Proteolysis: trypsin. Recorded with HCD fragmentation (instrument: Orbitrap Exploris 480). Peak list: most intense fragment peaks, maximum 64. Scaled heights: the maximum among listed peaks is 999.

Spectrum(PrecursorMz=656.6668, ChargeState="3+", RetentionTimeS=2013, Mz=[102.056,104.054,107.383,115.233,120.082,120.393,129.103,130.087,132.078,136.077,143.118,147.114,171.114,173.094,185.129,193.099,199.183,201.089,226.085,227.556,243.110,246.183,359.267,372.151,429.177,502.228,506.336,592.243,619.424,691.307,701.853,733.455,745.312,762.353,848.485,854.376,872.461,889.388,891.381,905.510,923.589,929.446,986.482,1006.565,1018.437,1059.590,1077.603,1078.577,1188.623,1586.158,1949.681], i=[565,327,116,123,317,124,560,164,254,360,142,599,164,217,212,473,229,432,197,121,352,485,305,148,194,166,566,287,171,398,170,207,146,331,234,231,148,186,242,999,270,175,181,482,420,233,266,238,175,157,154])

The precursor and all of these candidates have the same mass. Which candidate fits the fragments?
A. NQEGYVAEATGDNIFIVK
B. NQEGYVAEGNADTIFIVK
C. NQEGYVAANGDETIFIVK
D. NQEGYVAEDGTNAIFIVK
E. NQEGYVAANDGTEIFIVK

The answer is A.

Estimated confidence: 99%
Labelled peaks: 102.056 is imm(E); 120.082 is imm(F); 129.103 is y1-H2O; 130.087 is y1-NH3; 136.077 is imm(Y); 143.118 is internal VA-CO; 147.114 is y1; 171.114 is internal VA; 173.094 is internal AT; 201.089 is internal AE; 226.085 is b2-NH3; 243.110 is b2; 246.183 is y2; 359.267 is y3; 372.151 is b3; 429.177 is b4; 506.336 is y4; 592.243 is b5; 619.424 is y5; 691.307 is b6; 733.455 is y6; 745.312 is b7-NH3; 762.353 is b7; 848.485 is y7; 891.381 is b8; 905.510 is y8; 1006.565 is y9; 1059.590 is y10-H2O; 1077.603 is y10; 1188.623 is y11-H2O